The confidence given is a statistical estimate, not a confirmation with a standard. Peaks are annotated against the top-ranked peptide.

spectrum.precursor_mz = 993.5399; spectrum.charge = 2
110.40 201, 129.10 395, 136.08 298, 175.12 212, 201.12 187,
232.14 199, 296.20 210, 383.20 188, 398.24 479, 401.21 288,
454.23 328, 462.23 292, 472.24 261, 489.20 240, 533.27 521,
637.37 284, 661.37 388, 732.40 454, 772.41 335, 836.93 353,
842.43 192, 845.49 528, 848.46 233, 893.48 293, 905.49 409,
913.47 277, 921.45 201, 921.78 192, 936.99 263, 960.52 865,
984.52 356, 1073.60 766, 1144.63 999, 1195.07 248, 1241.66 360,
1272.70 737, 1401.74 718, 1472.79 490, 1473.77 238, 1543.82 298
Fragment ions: 175.12 y1, 201.12 b2, 232.14 y2, 296.20 b3-18, 401.21 int. SIEA, 462.23 y4, 472.24 y9-17(2+), 533.27 y5, 661.37 y6, 732.40 y7, 772.41 y15(2+), 836.93 y16(2+), 842.43 b8, 845.49 y8, 893.48 y17(2+), 913.47 b9, 936.99 y18(2+), 960.52 y9, 1073.60 y10, 1144.63 y11, 1272.70 y12, 1401.74 y13, 1472.79 y14, 1543.82 y15
Best candidate: ISIEAAEQAIDLAKATEGR
Confidence: very high, 99%
Modifications: none; Formula: C84H144N24O31; Theoretical neutral mass: 1985.0429 Da; Precursor mass error: +11.2 ppm; Cleavages seen: 17 of 18; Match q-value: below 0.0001; Protein match: Universal stress protein (Usp) (MMP0585, Q6LZN9); Residues: 15-33; Species: Methanococcus maripaludis; Measured neutral mass: 1985.065 Da

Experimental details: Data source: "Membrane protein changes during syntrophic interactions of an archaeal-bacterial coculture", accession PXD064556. The study covers Nitratidesulfovibrio vulgaris str. Hildenborough and Methanococcus maripaludis S2. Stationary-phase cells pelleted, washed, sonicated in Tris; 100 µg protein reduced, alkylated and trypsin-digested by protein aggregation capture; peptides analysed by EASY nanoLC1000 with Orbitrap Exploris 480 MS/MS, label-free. Recorded for this sample: material: whole cells; medium: CCMA medium, anaerobic, 37 °C; time: stationary phase. Proteolytic enzyme: trypsin. Note that the data were acquired on Orbitrap Exploris 480 with HCD fragmentation.